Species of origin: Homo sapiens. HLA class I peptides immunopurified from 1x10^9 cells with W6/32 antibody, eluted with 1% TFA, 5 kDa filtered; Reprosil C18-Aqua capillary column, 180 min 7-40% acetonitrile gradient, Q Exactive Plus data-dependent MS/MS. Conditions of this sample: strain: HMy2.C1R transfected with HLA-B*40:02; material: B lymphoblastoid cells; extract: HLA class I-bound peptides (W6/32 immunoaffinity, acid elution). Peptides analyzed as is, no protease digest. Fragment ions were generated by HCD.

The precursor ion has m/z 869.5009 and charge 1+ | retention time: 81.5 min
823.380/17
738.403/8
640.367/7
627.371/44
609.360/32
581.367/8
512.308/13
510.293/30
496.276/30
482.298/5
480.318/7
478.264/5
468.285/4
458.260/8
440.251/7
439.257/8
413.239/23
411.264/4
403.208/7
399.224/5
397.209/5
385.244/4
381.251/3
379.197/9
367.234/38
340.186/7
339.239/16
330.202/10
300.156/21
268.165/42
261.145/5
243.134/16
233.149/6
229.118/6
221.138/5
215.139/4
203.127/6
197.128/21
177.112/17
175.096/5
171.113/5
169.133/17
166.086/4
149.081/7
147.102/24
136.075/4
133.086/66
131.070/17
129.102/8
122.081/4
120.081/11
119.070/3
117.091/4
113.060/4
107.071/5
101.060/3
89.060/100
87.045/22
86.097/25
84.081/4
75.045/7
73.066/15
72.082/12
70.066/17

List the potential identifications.
  LEPVAVEL, probable, 90%
  LEGVLPEI, outside chance, 5%

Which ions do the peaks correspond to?
ion	m/z
y6	627.371
internal PVA	268.165
internal PVAV	367.234
b6	609.360
b5	510.293
internal PVAVE	496.276
L/I immonium	86.097
y4-H2O	413.239
internal AVE	300.156
P immonium	70.066
b2	243.134
y5-H2O	512.308
V immonium	72.082
b7	738.403
a6	581.367
b4	439.257
b3	340.186
a5	482.298
internal EPVA	397.209
internal VAVE	399.224
y2	261.145
a2	215.139

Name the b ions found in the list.
b2, b3, b4, b5, b6 and b7.

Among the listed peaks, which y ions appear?
y2 and y6.

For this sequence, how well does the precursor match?
The theoretical value, m/z 869.4979, yields a relative error of +3.5 ppm.